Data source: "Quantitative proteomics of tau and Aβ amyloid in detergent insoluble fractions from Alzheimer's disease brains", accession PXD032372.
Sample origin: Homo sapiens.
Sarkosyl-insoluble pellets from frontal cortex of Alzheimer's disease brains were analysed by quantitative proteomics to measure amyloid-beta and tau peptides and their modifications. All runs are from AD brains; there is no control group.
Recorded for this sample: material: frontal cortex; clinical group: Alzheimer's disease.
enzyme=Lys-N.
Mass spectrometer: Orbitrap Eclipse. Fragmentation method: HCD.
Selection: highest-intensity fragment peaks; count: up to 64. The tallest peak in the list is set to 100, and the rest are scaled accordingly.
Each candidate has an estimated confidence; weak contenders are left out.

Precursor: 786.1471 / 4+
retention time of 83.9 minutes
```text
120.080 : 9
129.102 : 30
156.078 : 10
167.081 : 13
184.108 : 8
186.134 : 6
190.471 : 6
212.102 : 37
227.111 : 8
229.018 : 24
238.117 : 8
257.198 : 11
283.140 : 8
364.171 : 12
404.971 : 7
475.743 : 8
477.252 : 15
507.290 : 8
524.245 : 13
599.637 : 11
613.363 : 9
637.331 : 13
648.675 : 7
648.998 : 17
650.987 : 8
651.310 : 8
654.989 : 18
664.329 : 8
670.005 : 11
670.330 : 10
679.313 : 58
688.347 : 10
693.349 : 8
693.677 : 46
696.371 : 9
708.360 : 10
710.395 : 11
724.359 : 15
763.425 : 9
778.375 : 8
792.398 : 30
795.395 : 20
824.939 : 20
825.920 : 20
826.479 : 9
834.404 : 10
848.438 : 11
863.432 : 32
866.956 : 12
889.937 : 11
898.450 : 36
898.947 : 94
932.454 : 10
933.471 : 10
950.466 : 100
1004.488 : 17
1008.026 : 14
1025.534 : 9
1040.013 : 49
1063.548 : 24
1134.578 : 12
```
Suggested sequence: KKVADALTNAVAHVDDM[+15.9949]PN[+0.9840]ALSALSDLHAH (40%); KKVADALTN[+0.9840]AVAHVDDM[+15.9949]PNALSALSDLHAH (40%); KKVADALTNAVAHVDDM[+15.9949]PNALSALSDLHAH via the M+1 peak (5%)
Protein match: Hemoglobin subunit alpha (HBA1, P69905)
Neutral mass: 3140.559 Da
Peak labels, assuming the first:
ion	m/z
b2++	129.102
y1	156.078
y2	227.111
b2	257.198
y3	364.171
y9++	475.743
y4	477.252
b6	613.363
b19+++	670.005
y6	679.313
b20+++	693.677
y7	792.398
b16++	824.939
y8	863.432
b17-NH3++	889.937
b17++	898.450
y9-H2O	932.454
y9	950.466
b19++	1004.488
b20++	1040.013
y10	1063.548
y11	1134.578